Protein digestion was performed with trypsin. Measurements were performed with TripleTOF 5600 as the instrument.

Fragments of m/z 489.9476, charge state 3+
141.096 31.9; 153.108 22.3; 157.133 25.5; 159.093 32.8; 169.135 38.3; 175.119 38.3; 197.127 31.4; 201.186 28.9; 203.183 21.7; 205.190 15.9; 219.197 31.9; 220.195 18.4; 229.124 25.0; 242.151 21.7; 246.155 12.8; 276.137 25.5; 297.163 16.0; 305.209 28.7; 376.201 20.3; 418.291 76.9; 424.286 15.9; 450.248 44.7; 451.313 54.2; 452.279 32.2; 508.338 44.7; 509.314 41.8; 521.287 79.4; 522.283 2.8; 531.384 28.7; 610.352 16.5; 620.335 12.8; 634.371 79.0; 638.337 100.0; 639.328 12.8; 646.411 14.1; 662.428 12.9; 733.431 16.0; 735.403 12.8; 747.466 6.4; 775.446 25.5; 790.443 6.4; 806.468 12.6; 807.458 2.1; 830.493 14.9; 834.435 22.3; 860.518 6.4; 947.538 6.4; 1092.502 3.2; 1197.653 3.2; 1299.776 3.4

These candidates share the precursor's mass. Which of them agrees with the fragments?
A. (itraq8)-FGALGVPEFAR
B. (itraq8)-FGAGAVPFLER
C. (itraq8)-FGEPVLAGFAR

Selected: C, (itraq8)-FGEPVLAGFAR. Matched ions (b and y): 3 for A, 3 for B and 11 for C.

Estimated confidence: 0.99
Peak labels:
175.119 y1
242.151 internal-LAG
246.155 y2
276.137 internal-AGF
376.201 y3-NH3
424.286 a1
450.248 y4
452.279 b1
521.287 y5
610.352 a3
620.335 b3-H2O
634.371 y6
638.337 b3
733.431 y7
735.403 b4
830.493 y8
947.538 b6